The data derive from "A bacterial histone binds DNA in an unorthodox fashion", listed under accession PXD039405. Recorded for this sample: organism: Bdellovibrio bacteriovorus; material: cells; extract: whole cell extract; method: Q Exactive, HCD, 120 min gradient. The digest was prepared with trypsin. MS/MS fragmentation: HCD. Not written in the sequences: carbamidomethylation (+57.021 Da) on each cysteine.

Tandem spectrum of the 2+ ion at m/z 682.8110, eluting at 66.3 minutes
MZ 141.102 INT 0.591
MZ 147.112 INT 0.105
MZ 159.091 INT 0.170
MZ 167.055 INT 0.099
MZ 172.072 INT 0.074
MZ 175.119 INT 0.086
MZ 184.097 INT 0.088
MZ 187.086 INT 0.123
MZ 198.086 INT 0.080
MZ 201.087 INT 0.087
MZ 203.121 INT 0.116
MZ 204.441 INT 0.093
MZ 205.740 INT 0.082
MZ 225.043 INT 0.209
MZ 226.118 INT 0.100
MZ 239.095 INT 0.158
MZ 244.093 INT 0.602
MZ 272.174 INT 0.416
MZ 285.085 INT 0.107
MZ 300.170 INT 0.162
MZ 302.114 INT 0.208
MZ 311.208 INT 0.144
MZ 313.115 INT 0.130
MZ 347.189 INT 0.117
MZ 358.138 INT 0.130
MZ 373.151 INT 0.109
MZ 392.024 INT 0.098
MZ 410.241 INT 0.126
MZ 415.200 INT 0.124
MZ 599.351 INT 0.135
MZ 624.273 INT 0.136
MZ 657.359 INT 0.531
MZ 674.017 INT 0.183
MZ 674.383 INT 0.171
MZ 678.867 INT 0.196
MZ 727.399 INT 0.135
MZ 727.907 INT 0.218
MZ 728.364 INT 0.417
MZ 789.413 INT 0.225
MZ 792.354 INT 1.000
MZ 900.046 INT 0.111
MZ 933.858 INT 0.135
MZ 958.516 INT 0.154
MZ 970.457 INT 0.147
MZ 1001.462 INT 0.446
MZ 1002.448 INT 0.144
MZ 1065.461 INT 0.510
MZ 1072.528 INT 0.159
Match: IWDASPATNM[+15.9949]DK - high, 90%
Elemental formula: C58H89N15O21S | Explained intensity: 36% | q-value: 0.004 | From protein: Citrate synthase (cit, Q6MK98) | Residues: 124-135 | Protein's organism: Bdellovibrio bacteriovorus | Order not fixed by the main ion series: I1-W2, A4-S5, P6-A7, T8-D11
Fragment matches:
MZ 141.102 INT 0.591 <n/a>
MZ 147.112 INT 0.105 <y1>
MZ 159.091 INT 0.170 <W immonium>
MZ 167.055 INT 0.099 <n/a>
MZ 172.072 INT 0.074 <n/a>
MZ 175.119 INT 0.086 <n/a>
MZ 184.097 INT 0.088 <n/a>
MZ 187.086 INT 0.123 <n/a>
MZ 198.086 INT 0.080 <n/a>
MZ 201.087 INT 0.087 <n/a>
MZ 203.121 INT 0.116 <n/a>
MZ 204.441 INT 0.093 <n/a>
MZ 205.740 INT 0.082 <n/a>
MZ 225.043 INT 0.209 <n/a>
MZ 226.118 INT 0.100 <n/a>
MZ 239.095 INT 0.158 <n/a>
MZ 244.093 INT 0.602 <n/a>
MZ 272.174 INT 0.416 <a2>
MZ 285.085 INT 0.107 <n/a>
MZ 300.170 INT 0.162 <b2>
MZ 302.114 INT 0.208 <n/a>
MZ 311.208 INT 0.144 <n/a>
MZ 313.115 INT 0.130 <n/a>
MZ 347.189 INT 0.117 <n/a>
MZ 358.138 INT 0.130 <n/a>
MZ 373.151 INT 0.109 <WDA internal>
MZ 392.024 INT 0.098 <n/a>
MZ 410.241 INT 0.126 <n/a>
MZ 415.200 INT 0.124 <b3>
MZ 599.351 INT 0.135 <n/a>
MZ 624.273 INT 0.136 <y5>
MZ 657.359 INT 0.531 <n/a>
MZ 674.017 INT 0.183 <n/a>
MZ 674.383 INT 0.171 <n/a>
MZ 678.867 INT 0.196 <n/a>
MZ 727.399 INT 0.135 <n/a>
MZ 727.907 INT 0.218 <n/a>
MZ 728.364 INT 0.417 <y7-CH4SO>
MZ 789.413 INT 0.225 <n/a>
MZ 792.354 INT 1.000 <y7>
MZ 900.046 INT 0.111 <n/a>
MZ 933.858 INT 0.135 <n/a>
MZ 958.516 INT 0.154 <n/a>
MZ 970.457 INT 0.147 <n/a>
MZ 1001.462 INT 0.446 <y10-CH4SO>
MZ 1002.448 INT 0.144 <n/a>
MZ 1065.461 INT 0.510 <y10>
MZ 1072.528 INT 0.159 <n/a>